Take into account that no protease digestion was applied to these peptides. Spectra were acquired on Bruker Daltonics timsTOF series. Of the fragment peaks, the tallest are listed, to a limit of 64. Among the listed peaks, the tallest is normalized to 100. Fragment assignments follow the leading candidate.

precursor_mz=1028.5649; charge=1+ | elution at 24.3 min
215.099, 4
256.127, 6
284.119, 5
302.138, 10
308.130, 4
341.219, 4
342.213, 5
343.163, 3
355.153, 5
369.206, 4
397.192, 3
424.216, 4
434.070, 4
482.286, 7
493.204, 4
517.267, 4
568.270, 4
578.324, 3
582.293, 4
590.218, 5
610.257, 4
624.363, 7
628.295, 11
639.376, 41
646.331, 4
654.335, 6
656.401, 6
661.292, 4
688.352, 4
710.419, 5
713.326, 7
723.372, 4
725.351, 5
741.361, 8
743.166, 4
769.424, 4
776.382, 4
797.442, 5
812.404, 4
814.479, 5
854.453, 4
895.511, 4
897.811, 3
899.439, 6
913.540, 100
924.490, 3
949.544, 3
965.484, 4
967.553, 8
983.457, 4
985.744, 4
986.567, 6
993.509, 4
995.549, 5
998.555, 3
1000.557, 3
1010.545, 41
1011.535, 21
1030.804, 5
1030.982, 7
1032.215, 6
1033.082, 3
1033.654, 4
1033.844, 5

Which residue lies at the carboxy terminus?
That is arginine (R).

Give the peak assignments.
b2 = 215.099, int(SAP) = 256.127, b3 = 302.138, int(SAPS) = 343.163, int(PSAI) = 369.206, int(PSAIL) = 482.286, b7-H2O = 610.257, b7 = 628.295, y6-NH3 = 639.376, y6 = 656.401, y7-NH3 = 710.419, b8-H2O = 723.372, b8 = 741.361, y8-NH3 = 797.442, y8 = 814.479, b9 = 854.453, y9-H2O = 895.511, y9 = 913.540, p-H2O = 1010.545, p-NH3 = 1011.535

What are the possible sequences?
{"DVSAPSAILR": "secure, 99%"}

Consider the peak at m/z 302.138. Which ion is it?
Identity of m/z 302.138: b3 - the first 3 residues (DVS), charge 1+.

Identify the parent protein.
Ankyrin repeat domain-containing protein 40 (ANKRD40, Q6AI12), residues 189 to 198.

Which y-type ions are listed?
y6, y8 and y9.

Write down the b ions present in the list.
b2, b3, b7, b8 and b9.